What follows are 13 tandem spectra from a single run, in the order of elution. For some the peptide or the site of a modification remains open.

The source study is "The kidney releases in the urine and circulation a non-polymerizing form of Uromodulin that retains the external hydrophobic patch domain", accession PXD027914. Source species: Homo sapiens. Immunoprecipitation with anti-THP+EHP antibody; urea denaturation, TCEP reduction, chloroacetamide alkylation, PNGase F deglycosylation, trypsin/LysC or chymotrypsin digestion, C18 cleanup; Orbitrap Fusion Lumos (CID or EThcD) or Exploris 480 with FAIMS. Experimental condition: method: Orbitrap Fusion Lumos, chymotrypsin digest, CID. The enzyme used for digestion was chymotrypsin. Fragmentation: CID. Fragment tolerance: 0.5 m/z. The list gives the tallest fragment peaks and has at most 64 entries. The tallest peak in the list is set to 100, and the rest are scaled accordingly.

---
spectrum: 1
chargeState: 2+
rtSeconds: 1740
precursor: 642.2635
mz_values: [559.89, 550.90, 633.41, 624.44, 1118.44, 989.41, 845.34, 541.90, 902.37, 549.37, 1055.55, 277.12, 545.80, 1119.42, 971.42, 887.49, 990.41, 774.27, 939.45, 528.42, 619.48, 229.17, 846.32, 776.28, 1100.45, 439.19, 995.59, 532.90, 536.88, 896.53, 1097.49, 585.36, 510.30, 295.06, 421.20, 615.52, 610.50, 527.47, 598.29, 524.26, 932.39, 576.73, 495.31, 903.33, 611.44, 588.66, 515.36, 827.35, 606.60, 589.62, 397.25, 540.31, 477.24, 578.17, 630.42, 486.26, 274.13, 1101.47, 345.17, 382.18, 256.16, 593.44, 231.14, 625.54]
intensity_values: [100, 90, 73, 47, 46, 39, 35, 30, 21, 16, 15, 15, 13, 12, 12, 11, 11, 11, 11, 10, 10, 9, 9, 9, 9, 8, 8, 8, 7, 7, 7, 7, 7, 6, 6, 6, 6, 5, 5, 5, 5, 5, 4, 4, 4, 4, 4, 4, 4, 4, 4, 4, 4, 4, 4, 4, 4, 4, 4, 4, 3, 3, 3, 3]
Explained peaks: y2-18 277.12, y2 295.06, b4 345.17, y3 382.18, y4-18 421.20, y4 439.19, y5 510.30, y10(2+) 549.37, b11(2+) 559.89, parent-18(2+) 633.41, b7 774.27, y7 776.28, b8-18 827.35, b8 845.34, b8 iso1 846.32, b9 902.37, b9 iso1 903.33, y8 939.45, b10-18 971.42, b10 989.41, b10 iso1 990.41, y10 1097.49, b11-18 1100.45, b11 1118.44, b11 iso1 1119.42
Best candidate: AN(deam)GTYHEAGSEF - very high

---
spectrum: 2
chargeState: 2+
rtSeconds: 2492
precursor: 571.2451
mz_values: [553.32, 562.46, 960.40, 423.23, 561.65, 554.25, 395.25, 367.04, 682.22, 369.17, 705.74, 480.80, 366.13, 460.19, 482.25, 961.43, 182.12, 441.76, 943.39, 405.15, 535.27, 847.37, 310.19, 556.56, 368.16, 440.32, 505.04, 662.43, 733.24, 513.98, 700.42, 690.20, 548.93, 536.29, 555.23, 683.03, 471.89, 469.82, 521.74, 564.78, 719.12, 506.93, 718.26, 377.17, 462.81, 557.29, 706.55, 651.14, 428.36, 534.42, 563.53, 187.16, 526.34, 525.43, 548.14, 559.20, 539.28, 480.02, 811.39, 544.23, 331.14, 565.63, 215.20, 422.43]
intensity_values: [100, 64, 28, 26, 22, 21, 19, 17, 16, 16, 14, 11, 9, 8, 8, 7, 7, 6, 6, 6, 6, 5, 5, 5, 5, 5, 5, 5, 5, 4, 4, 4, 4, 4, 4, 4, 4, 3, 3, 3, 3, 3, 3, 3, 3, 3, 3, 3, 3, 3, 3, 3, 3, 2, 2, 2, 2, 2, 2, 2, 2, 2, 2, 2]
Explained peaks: y1 182.12, b3 331.14, b4 460.19, b5-17 544.23, parent-18(2+) 562.46, y6 682.22, y6 iso1 683.03, b7 733.24, y7 811.39, b8 847.37, b9-17 943.39, b9 960.40, b9 iso1 961.43
Best candidate: MAQETGDNLY - very high

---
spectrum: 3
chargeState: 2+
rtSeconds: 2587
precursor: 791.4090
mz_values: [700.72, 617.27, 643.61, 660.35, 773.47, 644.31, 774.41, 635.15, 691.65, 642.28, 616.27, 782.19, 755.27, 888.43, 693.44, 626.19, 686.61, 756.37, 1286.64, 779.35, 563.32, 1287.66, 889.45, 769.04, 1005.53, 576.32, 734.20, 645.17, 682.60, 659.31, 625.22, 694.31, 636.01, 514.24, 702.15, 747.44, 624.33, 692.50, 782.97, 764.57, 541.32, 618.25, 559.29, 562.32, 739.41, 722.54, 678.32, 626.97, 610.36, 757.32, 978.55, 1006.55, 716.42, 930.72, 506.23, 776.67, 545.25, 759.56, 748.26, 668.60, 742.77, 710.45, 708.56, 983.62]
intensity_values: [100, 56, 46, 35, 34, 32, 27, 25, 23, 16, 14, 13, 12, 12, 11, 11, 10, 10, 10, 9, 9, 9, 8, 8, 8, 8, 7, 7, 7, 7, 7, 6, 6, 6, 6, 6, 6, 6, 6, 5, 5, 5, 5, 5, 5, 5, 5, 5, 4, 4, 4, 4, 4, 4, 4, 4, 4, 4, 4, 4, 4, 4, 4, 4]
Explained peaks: b4-17 559.29, b4 576.32, b12(2+) 644.31, y6 693.44, y6 iso1 694.31, b13(2+) or y13-18(2+) 700.72, parent-18(2+) 782.19, b8 888.43, b8 iso1 889.45, y10 1005.53, y10 iso1 1006.55, b12 1286.64, b12 iso1 1287.66
Best candidate: YQQRPGSAPTTVIY via the M+1 peak - high

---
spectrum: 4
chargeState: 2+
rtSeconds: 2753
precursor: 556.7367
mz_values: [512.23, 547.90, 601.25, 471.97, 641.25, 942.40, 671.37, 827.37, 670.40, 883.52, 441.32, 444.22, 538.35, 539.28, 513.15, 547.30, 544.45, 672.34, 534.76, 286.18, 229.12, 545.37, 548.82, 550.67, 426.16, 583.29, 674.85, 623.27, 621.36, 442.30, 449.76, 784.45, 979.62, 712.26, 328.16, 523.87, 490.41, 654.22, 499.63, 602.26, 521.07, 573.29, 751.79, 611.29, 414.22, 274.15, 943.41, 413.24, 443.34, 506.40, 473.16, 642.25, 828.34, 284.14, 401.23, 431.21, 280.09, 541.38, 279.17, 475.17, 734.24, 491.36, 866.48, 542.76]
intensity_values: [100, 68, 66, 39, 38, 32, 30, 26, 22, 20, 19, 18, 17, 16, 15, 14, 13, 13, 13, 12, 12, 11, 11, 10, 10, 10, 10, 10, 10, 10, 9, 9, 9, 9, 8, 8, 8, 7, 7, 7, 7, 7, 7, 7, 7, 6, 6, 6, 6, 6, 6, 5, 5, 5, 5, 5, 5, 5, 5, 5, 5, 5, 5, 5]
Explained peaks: b3 286.18, y7(2+) 414.22, a4 444.22, y8(2+) 471.97, y5 512.23, y5 iso1 513.15, parent-18(2+) 547.90, a5 573.29, b5-18 583.29, b5 601.25, b5 iso1 602.26, y6-18 623.27, y6 641.25, y6 iso1 642.25, y7 827.37, y7 iso1 828.34, y8 942.40, y8 iso1 943.41
Best candidate: GLDWEPDSGH - high

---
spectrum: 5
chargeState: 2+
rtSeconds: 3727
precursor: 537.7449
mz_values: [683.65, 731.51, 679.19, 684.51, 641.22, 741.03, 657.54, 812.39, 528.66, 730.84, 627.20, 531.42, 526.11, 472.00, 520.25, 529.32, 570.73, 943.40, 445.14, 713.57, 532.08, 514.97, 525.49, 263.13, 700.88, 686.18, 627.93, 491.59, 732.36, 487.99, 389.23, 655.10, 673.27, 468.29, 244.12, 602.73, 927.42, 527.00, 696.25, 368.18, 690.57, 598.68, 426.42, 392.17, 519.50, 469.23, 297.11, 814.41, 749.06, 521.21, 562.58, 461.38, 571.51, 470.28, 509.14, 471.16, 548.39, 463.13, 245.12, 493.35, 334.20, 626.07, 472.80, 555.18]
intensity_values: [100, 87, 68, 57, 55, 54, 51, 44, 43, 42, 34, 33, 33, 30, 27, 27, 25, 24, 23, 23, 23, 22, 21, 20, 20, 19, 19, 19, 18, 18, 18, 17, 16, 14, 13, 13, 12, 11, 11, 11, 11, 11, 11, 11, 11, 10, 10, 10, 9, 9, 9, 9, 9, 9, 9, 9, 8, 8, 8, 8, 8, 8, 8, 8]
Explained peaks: b2 263.13, y3 389.23, b3 392.17, y4 520.25, y4 iso1 521.21, parent-18(2+) 528.66, b4 555.18, b5 686.18, y6 812.39, b6 814.41, y7 927.42, b7 943.40
Best candidate: FDEYMKEL - very high

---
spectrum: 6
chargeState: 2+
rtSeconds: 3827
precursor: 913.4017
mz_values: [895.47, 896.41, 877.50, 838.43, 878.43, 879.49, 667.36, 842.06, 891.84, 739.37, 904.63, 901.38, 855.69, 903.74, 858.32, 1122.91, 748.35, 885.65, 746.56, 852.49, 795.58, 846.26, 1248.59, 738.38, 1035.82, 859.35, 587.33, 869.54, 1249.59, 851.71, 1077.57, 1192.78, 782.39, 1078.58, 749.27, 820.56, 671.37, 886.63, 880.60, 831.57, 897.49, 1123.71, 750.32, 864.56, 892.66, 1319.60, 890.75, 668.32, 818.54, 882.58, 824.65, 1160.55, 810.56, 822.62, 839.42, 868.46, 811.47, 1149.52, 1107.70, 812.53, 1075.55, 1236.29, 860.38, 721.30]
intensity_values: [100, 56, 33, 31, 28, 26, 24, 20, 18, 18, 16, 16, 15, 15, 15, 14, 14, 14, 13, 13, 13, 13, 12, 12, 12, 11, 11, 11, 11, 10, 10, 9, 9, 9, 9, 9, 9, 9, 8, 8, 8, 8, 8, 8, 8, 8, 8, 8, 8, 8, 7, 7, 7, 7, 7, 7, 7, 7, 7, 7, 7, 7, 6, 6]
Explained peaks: y10 1075.55, b10 1149.52, b11 1248.59, b11 iso1 1249.59, b12 1319.60
Best candidate: DFEDKDGDKVVAGDEW via the M+1 peak - high

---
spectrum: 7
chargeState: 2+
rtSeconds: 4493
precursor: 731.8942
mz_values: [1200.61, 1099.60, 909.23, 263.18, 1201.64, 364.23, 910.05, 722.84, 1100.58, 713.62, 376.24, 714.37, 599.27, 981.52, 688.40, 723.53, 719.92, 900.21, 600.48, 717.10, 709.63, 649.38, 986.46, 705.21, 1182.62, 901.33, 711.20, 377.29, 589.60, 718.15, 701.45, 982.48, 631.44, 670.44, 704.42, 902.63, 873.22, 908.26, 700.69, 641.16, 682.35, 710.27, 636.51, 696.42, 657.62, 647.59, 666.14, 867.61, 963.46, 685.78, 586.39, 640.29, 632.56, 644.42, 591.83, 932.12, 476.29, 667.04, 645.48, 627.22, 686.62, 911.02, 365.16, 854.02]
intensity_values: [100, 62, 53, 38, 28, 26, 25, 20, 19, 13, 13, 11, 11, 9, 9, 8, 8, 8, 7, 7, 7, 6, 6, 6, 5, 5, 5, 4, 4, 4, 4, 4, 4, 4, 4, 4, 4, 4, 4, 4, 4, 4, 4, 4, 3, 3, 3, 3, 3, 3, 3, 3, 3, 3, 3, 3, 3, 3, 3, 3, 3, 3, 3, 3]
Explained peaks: y2 263.18, y3 364.23, y3 iso1 365.16, b6 631.44, y12(2+) 682.35, y6-17 701.45, parent-18(2+) 722.84, b9 986.46, b10 1099.60, b10 iso1 1100.58, b11-18 1182.62, b11 1200.61, b11 iso1 1201.64
Best candidate: VVSESENKLITPF - very high

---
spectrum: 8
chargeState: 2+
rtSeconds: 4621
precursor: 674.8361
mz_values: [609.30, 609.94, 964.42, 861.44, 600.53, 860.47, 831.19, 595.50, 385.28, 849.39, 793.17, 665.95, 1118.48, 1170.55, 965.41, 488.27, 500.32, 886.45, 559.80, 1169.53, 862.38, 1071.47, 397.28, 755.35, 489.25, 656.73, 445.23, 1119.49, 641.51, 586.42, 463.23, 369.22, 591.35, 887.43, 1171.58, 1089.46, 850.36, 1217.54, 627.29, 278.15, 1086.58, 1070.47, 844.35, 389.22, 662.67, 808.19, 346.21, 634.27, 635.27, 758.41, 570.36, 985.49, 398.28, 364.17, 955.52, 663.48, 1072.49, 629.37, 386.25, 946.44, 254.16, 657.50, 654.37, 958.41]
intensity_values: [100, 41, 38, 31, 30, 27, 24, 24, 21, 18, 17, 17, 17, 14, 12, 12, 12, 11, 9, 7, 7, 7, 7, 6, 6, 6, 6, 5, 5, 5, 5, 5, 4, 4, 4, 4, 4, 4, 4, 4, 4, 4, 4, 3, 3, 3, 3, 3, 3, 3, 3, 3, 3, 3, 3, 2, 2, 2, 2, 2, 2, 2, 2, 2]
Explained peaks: b3-18 346.21, b3 364.17, y4 385.28, y4 iso1 386.25, b4-18 445.23, b4 463.23, y5 500.32, b10(2+) 559.80, b5 591.35, b11-18(2+) 600.53, b11(2+) 609.30, y6 629.37, parent-18(2+) 665.95, y7 758.41, b7 849.39, b7 iso1 850.36, y8 886.45, y8 iso1 887.43, b8-18 946.44, b8 964.42, b8 iso1 965.41, y9 985.49, y10 1086.58, b10 1118.48, b10 iso1 1119.49, b11 1217.54
Best candidate: N(deam)FTVKEEDPGVL - very high

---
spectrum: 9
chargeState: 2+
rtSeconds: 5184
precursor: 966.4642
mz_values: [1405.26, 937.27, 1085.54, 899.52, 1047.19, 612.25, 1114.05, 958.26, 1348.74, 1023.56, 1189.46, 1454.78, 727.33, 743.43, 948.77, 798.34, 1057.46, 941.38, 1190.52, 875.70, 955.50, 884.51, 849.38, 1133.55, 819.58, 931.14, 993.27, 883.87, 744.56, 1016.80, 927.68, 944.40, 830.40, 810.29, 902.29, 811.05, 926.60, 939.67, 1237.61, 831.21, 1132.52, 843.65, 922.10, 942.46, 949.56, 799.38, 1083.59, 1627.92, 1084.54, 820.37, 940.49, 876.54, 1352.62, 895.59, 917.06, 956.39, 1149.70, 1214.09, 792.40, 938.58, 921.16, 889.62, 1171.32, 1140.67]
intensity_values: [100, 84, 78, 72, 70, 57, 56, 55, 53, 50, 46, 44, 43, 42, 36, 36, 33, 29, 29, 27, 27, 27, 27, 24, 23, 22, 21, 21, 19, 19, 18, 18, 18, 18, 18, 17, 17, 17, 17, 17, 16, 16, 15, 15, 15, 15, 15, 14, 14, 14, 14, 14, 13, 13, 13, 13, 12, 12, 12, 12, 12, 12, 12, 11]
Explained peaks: b7 743.43, b7 iso1 744.56, y7 792.40, b16(2+) 819.58, y8 849.38, b9 955.50, b9 iso1 956.39, parent-17(2+) 958.26, b10 1083.59, b11 1140.67, y11 1189.46, y11 iso1 1190.52, b12 1237.61, b13 1352.62
Best candidate: IKLTATDPDQGPN(deam)GEVEF - high

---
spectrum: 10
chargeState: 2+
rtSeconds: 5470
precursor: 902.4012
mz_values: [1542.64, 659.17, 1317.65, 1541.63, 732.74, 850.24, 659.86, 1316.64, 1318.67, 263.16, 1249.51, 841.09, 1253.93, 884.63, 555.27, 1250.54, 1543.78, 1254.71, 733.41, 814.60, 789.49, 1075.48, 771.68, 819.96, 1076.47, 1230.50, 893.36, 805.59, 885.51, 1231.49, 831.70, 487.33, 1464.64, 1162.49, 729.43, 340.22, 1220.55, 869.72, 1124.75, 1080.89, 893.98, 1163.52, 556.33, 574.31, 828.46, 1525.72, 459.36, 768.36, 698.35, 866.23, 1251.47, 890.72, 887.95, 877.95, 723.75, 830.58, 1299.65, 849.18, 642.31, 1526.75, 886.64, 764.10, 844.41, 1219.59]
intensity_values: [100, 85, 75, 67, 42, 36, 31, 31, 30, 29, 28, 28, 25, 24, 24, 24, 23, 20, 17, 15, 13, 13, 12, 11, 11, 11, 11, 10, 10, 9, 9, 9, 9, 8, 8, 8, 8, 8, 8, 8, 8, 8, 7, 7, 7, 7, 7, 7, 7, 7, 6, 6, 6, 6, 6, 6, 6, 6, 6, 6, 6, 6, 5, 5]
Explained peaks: y2 263.16, y4-18 459.36, b5 555.27, y5 574.31, b6 642.31, b7 729.43, parent-18(2+) 893.36, y10 1075.48, y10 iso1 1076.47, y11 1162.49, y11 iso1 1163.52, b12 1230.50, y12 1249.51, y12 iso1 1250.54, a13 1299.65, b15 1541.63
Best candidate: TPQN(deam)ISSPN(deam)SSDPDVPF - moderate; alternatively TPQ(deam)NISSPN(deam)SSDPDVPF - very low
The peaks do not settle the modification site.

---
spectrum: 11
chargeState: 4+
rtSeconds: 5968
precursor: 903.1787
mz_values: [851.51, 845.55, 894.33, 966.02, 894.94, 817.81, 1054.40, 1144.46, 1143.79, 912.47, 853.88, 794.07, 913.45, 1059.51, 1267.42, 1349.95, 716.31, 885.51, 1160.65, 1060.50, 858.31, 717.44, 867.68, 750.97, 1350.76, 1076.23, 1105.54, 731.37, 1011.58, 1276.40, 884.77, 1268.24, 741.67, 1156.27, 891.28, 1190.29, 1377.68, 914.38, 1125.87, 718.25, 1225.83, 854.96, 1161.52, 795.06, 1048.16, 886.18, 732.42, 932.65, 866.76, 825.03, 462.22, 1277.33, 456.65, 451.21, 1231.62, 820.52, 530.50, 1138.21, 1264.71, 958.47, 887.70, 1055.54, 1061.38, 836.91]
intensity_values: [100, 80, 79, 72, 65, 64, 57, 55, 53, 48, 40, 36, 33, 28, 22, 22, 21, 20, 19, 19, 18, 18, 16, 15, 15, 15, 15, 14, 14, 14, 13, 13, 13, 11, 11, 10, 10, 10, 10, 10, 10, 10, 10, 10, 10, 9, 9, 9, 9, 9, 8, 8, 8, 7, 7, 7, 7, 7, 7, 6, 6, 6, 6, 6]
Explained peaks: y4 451.21, y8(2+) 456.65, y9(2+) 530.50, y6 716.31, b12(2+) 741.67, b19(3+) 750.97, b20(3+) 794.07, b21(3+) 817.81, b22(3+) 851.51, y8-18 or b23-18(3+) 894.33, y8 912.47, y8 iso1 913.45, b24(3+) 932.65, y9 1059.51, y9 iso1 1060.50, b18(2+) 1076.23, b29(3+) or y20-18(2+) 1105.54, b19(2+) 1125.87, b30(3+) 1143.79, y10 1160.65, y10 iso1 1161.52, b20(2+) 1190.29, b21(2+) 1225.83, y11 1231.62, b22(2+) 1276.40, b23(2+) 1349.95
Best candidate: LRREGDHEFLEVPEAQEDVEATFPVHQPGN(deam)Y - moderate; alternatively LRREGDHEFLEVPEAQEDVEATFPVHQ(deam)PGNY - very low
The peaks do not settle the modification site.

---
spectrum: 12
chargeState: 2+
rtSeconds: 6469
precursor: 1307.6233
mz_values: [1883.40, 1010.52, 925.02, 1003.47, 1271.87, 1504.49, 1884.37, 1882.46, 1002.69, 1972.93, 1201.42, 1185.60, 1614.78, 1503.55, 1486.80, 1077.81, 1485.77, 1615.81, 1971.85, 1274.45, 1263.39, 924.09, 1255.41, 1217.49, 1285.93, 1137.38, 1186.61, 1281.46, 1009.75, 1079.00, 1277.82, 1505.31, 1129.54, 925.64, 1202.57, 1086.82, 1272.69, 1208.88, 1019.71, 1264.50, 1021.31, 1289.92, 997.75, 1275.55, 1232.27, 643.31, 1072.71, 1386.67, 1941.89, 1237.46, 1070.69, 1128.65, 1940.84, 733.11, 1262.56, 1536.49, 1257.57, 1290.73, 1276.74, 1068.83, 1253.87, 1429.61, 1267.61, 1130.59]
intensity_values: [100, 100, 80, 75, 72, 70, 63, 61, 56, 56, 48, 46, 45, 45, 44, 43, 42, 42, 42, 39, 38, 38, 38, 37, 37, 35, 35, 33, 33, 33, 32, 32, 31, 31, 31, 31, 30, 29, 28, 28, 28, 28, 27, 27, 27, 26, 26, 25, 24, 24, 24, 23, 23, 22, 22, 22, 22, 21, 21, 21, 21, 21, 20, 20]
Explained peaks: y5 643.31, y10 1129.54, y10 iso1 1130.59, b11 1185.60, b11 iso1 1186.61, y23(2+) 1257.57, b13 1386.67, y13 1429.61, b14 1485.77, b14 iso1 1486.80, b15 1614.78, b15 iso1 1615.81, y18 1940.84, y18 iso1 1941.89, b19 1971.85, b19 iso1 1972.93
Best candidate: TKSPIFGPEEVNSVEGNSVSITC(cam)Y - high

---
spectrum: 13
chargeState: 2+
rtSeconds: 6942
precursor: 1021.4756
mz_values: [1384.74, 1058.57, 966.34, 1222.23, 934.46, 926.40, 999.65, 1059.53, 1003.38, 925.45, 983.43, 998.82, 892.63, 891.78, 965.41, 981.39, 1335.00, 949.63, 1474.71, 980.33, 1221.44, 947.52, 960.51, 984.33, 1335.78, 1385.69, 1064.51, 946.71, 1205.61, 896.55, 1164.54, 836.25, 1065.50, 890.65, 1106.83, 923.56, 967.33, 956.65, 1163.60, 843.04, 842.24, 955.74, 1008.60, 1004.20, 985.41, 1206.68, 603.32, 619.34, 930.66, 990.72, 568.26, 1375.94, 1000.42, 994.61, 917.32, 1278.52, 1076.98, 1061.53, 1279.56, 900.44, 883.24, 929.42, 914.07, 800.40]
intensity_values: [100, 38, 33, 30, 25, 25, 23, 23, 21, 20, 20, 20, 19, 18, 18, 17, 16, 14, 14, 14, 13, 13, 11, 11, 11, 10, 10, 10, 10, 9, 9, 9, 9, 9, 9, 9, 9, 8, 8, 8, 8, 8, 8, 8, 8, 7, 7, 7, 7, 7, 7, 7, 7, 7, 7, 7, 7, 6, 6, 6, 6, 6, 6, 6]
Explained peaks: y6 603.32, b8 836.25, b9-18 965.41, b9 983.43, b9 iso1 984.33, y11 1058.57, y11 iso1 1059.53, b11-18 1163.60, y12 1205.61, y12 iso1 1206.68
Best candidate: DWSTTSGTFPTSAVAQGSQL via the M+1 peak - low